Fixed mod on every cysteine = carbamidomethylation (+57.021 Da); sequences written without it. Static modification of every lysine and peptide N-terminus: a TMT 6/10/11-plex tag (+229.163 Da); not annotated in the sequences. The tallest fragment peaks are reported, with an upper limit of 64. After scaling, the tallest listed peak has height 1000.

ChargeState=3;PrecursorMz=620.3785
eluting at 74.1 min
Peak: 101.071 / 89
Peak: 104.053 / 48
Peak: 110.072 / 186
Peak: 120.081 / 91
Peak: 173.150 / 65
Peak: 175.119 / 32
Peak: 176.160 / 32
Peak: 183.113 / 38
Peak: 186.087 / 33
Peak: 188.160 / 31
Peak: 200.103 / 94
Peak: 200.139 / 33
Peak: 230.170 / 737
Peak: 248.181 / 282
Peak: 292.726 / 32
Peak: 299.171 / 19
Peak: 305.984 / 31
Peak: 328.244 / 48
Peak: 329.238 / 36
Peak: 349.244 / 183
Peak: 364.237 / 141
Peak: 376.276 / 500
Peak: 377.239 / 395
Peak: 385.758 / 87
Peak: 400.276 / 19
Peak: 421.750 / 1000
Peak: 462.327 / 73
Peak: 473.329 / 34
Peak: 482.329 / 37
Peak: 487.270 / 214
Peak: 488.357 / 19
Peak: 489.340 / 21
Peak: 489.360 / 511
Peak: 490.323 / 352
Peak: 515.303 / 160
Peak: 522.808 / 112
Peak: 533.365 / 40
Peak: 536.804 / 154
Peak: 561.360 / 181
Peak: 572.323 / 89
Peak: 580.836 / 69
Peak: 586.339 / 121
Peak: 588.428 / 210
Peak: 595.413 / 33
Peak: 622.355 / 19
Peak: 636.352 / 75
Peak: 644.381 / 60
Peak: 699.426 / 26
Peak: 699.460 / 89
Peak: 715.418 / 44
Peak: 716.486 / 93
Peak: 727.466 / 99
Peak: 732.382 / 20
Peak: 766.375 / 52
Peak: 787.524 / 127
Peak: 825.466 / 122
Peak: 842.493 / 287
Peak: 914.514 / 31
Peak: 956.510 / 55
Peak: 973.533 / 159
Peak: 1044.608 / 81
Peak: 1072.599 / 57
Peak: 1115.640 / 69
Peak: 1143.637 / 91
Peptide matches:
1. RLIDDMVAQVLK (almost certain)
Modifications: only the fixed ones
Molecular formula: C77[13C]8H149N19[15N]2O22S
Monoisotopic mass: 1858.1116 Da
Protein's organism: Mus musculus
Order not fixed by the main ion series: R1-D4
Ions assigned:
immonium Q: 101.07
immonium M: 104.05
int(AQ): 200.10
tag ion: 230.17
int(VAQ): 299.17
b4++: 364.24
y1: 376.28
b5++: 421.75
b2-NH3: 482.33
b6++: 487.27
y2: 489.36
b7++: 536.80
b8++: 572.32
y3: 588.43
b3-NH3: 595.41
b9++: 636.35
y4-NH3: 699.46
y4: 716.49
b4: 727.47
y5: 787.52
b5-NH3: 825.47
b5: 842.49
b6-NH3: 956.51
b6: 973.53
a7: 1044.61
b7: 1072.60
y8-NH3: 1115.64
b8: 1143.64

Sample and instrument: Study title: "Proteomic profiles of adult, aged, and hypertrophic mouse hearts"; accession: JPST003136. Sample: Mus musculus. Recorded for this sample: strain: C57BL/6J; material: heart left ventricle. Peptides were generated by digestion with trypsin. Instrument: Q Exactive (fragmentation by HCD).